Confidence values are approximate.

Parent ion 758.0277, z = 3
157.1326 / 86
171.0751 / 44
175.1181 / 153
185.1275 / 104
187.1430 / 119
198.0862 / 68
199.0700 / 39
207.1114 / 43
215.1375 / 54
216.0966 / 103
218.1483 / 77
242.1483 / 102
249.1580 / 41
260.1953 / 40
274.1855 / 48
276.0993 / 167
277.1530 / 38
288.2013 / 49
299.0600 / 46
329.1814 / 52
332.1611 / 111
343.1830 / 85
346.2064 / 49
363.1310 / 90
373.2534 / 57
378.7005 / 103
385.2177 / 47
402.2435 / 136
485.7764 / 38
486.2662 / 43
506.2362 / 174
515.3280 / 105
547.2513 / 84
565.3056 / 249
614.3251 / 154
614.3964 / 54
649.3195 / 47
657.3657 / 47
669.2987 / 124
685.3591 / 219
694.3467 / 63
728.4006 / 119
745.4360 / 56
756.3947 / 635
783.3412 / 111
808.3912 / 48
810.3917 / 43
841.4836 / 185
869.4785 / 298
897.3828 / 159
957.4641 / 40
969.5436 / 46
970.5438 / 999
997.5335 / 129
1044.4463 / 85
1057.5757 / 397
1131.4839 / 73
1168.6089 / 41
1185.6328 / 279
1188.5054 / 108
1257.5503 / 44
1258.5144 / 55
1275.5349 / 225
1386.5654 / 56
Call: SRELQAALQSGSFNNYC[+57.0215]QAK
Estimated probability: 99%
PTMs: carbamidomethylation on C17 | Formula: C95H150N30O33S | Explained intensity: 44% | Protein's organism: Sparus aurata | Neutral mass: 2271.061 Da
Explained peaks: 218.1483 y2 | 329.1814 y3-NH3 | 343.1830 b6^2 | 346.2064 y3 | 378.7005 b7^2 | 486.2662 b4 | 506.2362 y4 | 614.3251 b5 | 657.3657 a6 | 669.2987 y5 | 685.3591 b6 | 728.4006 a7 | 756.3947 b7 | 783.3412 y6 | 841.4836 a8 | 869.4785 b8 | 897.3828 y7 | 969.5436 a9 | 997.5335 b9 | 1044.4463 y8 | 1131.4839 y9 | 1188.5054 y10 | 1258.5144 y11-NH3 | 1275.5349 y11 | 1386.5654 y12-NH3
Another precursor seems to contribute: ALM[+15.9949]QSPQMVAAVVR (2+), giving 175.1181 y1 | 185.1275 b2 | 274.1855 y2 | 332.1611 b3 | 373.2534 y3 | 515.3280 y5 | 547.2513 b5 | 614.3964 y6 | 745.4360 y7 | 970.5438 y9 | 1057.5757 y10 | 1185.6328 y11

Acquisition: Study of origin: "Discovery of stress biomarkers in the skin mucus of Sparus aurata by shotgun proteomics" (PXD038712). The sample material stems from Sparus aurata. Sample conditions: material: skin mucus; treatment: hypoxia. The digest was prepared with trypsin. MS used: Q Exactive.